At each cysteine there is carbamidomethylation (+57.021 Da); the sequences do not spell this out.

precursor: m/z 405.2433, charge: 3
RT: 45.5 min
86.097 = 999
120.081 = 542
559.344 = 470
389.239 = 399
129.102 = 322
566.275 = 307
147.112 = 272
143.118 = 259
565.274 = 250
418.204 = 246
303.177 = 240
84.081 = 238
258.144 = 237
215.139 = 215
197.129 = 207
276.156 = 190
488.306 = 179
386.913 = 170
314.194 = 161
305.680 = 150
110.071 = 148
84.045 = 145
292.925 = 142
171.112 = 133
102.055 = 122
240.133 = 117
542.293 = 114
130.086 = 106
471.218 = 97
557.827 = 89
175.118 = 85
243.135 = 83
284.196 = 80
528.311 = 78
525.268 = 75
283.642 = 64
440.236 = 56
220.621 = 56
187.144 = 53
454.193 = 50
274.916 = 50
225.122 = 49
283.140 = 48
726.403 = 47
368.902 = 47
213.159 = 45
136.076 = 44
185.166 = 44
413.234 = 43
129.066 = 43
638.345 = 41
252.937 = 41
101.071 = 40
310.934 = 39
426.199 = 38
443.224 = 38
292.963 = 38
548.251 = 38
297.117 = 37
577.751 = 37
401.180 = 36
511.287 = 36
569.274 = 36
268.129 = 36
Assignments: 84.05: imm E-H2O; 84.08: imm K-NH3; 86.10: imm L/I; 101.07: imm Q; 102.06: imm E; 129.10: y1-H2O; 130.09: y1-NH3; 147.11: y1; 258.14: y2-H2O; 276.16: y2; 284.20: internal IAV; 389.24: y3; 443.22: internal KEQG; 488.31: y4; 525.27: b5-NH3; 542.29: b5; 557.83: y10²⁺; 559.34: y5; 638.35: b6-NH3
Match: VKEQGIAVLEK
Assignment confidence: very strong, 99%
Modified residues: none; Molecular formula: C54H96N14O17; Calculated mass: 1212.7078 Da; Mass error: +0.2 ppm; Share of listed intensity explained: 47%; Bond coverage: 7 of 10; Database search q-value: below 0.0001; Protein: Oxidoreductase (BATR1942_16265, A0ABM5M227); Precursor neutral mass: 1212.708 Da

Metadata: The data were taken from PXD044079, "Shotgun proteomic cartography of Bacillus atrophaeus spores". The sample was prepared from Bacillus atrophaeus ATCC 9372. Sample conditions: strain: ATCC 9372; material: spores; extract: SDS-PAGE single band, trypsin digest. The protease here was trypsin. Instrument of acquisition: Q Exactive HF.